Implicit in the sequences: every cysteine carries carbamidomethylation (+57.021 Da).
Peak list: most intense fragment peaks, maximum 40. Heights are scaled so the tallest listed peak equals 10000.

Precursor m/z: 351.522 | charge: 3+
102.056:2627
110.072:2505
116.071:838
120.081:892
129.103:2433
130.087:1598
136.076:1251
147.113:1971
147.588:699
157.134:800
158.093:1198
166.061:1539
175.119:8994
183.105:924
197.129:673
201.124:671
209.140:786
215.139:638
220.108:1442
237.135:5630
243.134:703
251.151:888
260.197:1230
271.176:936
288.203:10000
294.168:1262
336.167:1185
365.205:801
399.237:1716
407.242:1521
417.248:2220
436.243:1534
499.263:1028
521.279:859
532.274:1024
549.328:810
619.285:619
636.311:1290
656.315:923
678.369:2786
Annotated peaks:
m/z 102.06: Imm-E
m/z 110.07: Imm-H
m/z 158.09: y(1)-17
m/z 175.12: y(1)
m/z 209.14: a(2)
m/z 215.14: internal EL-28
m/z 237.14: b(2)
m/z 243.13: internal EL
m/z 251.15: internal HL
m/z 271.18: y(2)-17
m/z 288.20: y(2)
m/z 399.24: y(3)-18
m/z 407.24: b(4)
m/z 417.25: y(3)
m/z 521.28: b(5)
m/z 532.27: y(4)
m/z 619.29: b(6)-17
m/z 636.31: b(6)
Ranking:
  VHLGNDELR (very high)
Molecular formula: C44H73N15O15 | Monoisotopic mass: 1051.5411 Da | Matched intensity: 62% | Bonds covered: 6 of 8 | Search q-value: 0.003 | Source protein: Flagellar attachment zone protein 1 conserved domain-containing protein (TB927.1.4310, Q4GYE7) | Position in protein: 1373-1381 | Protein's organism: Trypanosoma brucei | Neutral mass: 1051.544 Da | Residues whose order the peaks leave open: V1-H2, L3-G4

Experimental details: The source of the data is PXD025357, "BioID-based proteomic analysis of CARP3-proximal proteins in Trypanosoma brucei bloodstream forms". organism=Trypanosoma brucei. Experimental condition: material: cells; time: bloodstream form. Digestion of the proteins employed trypsin. Instrument: Q Exactive. Peaks come from MaxQuant's processed lists, in which most multiply charged fragments are given as 1+.